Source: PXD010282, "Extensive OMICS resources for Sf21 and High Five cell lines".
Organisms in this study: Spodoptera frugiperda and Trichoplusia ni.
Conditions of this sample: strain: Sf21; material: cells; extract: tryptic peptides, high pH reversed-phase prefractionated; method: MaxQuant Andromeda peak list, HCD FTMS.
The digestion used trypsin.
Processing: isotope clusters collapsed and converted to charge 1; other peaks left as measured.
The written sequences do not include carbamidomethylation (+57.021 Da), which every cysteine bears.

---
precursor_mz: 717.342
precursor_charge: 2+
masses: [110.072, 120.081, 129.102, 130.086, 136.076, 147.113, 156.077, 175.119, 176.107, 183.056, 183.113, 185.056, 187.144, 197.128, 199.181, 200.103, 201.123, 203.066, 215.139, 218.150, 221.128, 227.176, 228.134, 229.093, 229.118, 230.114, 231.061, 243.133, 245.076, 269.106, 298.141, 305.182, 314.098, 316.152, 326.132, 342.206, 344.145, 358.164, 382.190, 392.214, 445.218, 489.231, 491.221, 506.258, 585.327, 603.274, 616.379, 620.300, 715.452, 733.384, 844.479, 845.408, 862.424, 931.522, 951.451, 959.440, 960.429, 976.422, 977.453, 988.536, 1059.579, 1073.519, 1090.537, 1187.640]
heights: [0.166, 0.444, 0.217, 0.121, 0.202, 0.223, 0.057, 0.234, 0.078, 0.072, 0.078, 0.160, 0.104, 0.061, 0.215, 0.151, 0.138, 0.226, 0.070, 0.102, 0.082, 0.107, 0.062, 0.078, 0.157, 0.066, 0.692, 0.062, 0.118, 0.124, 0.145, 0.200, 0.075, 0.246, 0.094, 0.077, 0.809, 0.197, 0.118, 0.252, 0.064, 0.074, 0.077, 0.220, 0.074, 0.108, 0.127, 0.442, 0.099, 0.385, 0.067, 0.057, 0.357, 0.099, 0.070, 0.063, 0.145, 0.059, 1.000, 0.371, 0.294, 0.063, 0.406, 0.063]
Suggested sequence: DDLLDELNNSSAK - secure
Share of listed intensity explained: 66%; Bonds covered: 11 of 12; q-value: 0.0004; Neutral mass: 1432.669 Da; Order not shown by the fragments: none
Peak labels:
| m/z | ion |
|---|---|
| 147.113 | y1 |
| 218.150 | y2 |
| 305.182 | y3 |
| 392.214 | y4 |
| 506.258 | y5 |
| 620.300 | y6 |
| 733.384 | y7 |
| 862.424 | y8 |
| 977.453 | y9 |
| 489.231 | y9 2+ |
| 1090.537 | y10 |
| 231.061 | b2 |
| 344.145 | b3 |
| 129.102 | y1-H2O |
| 130.086 | y1-NH3 |
| 201.123 | y2-NH3 |
| 603.274 | y6-NH3 |
| 845.408 | y8-NH3 |
| 959.440 | y9-H2O |
| 960.429 | y9-NH3 |
| 1073.519 | y10-NH3 |
| 326.132 | b3-H2O |
| 203.066 | a2 |
| 316.152 | a3 |
| 199.181 | int. LL-CO |
| 215.139 | int. EL-CO |
| 227.176 | int. LL |
| 228.134 | int. LN |
| 229.093 | int. NN |
| 229.118 | int. DL |
| 243.133 | int. EL |
| 245.076 | int. DE |
| 358.164 | int. LDE |